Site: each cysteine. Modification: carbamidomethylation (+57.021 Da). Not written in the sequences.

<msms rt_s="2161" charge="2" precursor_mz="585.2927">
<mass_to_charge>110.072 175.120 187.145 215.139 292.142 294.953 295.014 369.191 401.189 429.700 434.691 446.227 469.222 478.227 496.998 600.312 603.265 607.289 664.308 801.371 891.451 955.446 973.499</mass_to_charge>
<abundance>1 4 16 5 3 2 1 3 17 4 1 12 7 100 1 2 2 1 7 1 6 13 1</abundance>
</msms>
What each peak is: 175.120 -> y1 | 607.289 -> y5 | 664.308 -> y6 | 801.371 -> y7 | 401.189 -> y7(2+) | 429.700 -> y8(2+) | 955.446 -> y9 | 478.227 -> y9(2+) | 215.139 -> b2 | 600.312 -> y6-CH4SO | 369.191 -> y7-CH4SO(2+) | 891.451 -> y9-CH4SO | 446.227 -> y9-CH4SO(2+) | 469.222 -> y9-H2O(2+) | 187.145 -> a2 | 292.142 -> internal-PGH | 110.072 -> imm(H)
Best candidate: TIPGHGGIM[Oxidation]DR
Confidence in the match: 0.99
Modifications: oxidation on M9
Chemical formula: C48H80N16O16S
Error: +4.2 ppm
Matched intensity: 95%
Backbone bonds with an ion: 6 of 10
Observed mass: 1168.571 Da
Residues whose order the peaks leave open: T1-I2, G7-D10

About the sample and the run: Taxonomy: Homo sapiens. Fragmentation used: HCD.